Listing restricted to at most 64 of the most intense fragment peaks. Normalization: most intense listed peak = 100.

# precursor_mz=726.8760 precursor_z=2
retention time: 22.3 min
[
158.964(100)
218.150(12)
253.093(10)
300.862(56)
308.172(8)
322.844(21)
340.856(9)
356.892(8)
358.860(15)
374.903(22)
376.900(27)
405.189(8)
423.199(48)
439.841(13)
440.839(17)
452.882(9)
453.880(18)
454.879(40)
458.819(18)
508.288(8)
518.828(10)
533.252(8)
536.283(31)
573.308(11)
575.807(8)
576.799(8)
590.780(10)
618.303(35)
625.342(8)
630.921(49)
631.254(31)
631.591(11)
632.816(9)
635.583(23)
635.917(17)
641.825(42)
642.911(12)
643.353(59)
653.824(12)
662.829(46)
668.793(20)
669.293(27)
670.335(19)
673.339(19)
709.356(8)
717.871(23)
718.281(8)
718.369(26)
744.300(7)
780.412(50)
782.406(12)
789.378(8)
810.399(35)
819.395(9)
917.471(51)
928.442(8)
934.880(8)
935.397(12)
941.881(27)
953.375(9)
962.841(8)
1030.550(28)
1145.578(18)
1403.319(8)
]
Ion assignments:
  218.150 y2
  643.353 y6
  780.412 y7
  917.471 y8
  1030.550 y9
  1145.578 y10
  641.825 y11^2+
  670.335 y12^2+
  308.172 b3
  423.199 b4
  536.283 b5
  673.339 b6
  810.399 b7
  618.303 b11^2+
  653.824 b12^2+
  625.342 y6-18
  632.816 y11-18^2+
  405.189 b4-18
  508.288 a5
  782.406 a7
  717.871 precursor-18^2+
  718.369 precursor-17^2+
Possible identities:
1) LGHDIHHPRGDAK: very high
Modifications: none
Precursor mass error: -0.5 ppm
Cleavages seen: 9 of 12
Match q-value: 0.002
Neutral mass: 1451.737 Da

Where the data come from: Digestion of the proteins employed trypsin. Measurements were performed with Q Exactive HF as the instrument.